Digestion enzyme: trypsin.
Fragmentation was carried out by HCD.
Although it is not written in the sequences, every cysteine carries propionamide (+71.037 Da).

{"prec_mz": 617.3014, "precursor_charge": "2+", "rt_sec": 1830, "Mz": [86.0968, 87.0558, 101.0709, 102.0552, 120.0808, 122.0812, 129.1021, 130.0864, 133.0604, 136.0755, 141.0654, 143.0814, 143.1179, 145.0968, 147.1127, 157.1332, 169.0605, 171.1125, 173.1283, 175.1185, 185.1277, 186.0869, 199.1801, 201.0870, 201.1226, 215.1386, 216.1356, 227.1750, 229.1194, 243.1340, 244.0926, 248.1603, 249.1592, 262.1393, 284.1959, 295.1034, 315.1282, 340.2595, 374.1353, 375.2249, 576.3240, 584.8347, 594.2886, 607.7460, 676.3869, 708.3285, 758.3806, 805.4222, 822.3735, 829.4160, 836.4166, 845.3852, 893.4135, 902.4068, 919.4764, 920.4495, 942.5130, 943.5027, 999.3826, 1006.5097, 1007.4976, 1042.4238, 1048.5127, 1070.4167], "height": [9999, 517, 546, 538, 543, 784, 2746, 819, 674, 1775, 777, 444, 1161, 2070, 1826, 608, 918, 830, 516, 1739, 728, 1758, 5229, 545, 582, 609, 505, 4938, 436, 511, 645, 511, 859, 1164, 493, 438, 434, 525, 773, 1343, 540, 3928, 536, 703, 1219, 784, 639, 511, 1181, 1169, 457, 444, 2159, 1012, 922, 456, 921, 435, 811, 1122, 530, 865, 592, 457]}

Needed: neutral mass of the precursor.
1232.588 Da, i.e. (m/z − 1.00728) × 2.

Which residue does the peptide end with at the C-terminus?
Lysine, symbol K.

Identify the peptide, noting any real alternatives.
{"ANENESTILDK": "secure, 99%"}

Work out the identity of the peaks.
imm L/I 86.0968 | imm N 87.0558 | imm E 102.0552 | y1-H2O 129.1021 | y1-NH3 130.0864 | y1 147.1127 | b2-NH3 169.0605 | b2 186.0869 | y2 262.1393 | b3 315.1282 | y3 375.2249 | y6 676.3869 | y7 805.4222 | y8 919.4764 | y9 1048.5127
Likely interfering peptide: ILIANNGM(+15.99)AATK, charge 2, m/z 616.84; its peaks: b2 227.1750 | y2 248.1603 | b3 340.2595 | y6 594.2886 | y7 708.3285 | y8 822.3735 | y9 893.4135